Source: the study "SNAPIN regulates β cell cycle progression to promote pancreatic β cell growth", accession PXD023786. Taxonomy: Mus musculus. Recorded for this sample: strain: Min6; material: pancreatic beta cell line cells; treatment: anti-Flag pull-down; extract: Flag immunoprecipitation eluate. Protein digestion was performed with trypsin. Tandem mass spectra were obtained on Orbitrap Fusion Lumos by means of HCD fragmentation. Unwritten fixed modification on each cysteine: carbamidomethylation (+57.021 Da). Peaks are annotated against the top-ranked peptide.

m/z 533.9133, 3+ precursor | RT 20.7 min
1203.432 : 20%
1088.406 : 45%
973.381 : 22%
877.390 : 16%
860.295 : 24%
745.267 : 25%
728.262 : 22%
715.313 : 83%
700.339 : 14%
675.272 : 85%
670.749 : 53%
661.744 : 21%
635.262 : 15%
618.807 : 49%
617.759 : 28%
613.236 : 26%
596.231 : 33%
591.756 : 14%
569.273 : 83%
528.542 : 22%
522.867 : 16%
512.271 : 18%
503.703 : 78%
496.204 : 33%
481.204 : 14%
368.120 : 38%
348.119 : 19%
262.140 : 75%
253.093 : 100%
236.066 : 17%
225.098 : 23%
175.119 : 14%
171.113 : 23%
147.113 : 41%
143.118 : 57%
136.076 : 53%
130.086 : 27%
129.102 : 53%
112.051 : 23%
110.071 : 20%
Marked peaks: 175.119: y1, 635.262: y5, 877.390: y7, 715.313: y12++, 171.113: b2, 591.756: y10-NH3++, 143.118: a2, 110.071: imm. H
Leading candidate: AVTEQGHELSN[+0.9840]EER
Confidence in the match: toss-up, 60%